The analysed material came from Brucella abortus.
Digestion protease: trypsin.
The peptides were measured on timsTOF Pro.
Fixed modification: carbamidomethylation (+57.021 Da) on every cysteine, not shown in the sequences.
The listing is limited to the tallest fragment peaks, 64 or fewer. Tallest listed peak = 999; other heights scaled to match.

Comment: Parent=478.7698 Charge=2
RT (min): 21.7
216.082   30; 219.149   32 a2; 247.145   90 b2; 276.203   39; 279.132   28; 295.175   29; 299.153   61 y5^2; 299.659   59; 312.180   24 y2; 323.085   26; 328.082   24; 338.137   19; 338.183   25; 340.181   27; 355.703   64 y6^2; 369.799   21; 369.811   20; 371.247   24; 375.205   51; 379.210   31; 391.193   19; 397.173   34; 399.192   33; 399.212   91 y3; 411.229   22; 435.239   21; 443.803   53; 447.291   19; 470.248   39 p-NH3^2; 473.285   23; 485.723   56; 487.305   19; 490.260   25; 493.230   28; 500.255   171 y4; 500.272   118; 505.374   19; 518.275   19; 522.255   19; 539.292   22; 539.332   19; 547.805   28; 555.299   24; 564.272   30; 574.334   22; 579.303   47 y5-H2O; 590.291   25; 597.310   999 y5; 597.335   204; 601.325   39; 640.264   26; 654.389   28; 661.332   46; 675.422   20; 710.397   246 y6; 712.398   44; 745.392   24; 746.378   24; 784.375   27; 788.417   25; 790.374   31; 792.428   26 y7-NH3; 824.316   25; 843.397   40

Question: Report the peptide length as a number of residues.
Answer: Its length is 8 residues.

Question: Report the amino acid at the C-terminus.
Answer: R (arginine).

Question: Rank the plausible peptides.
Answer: FVIPTSHR
Confidence: 0.99

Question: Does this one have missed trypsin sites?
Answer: Missed cleavages: none.

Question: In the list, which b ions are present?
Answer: b2.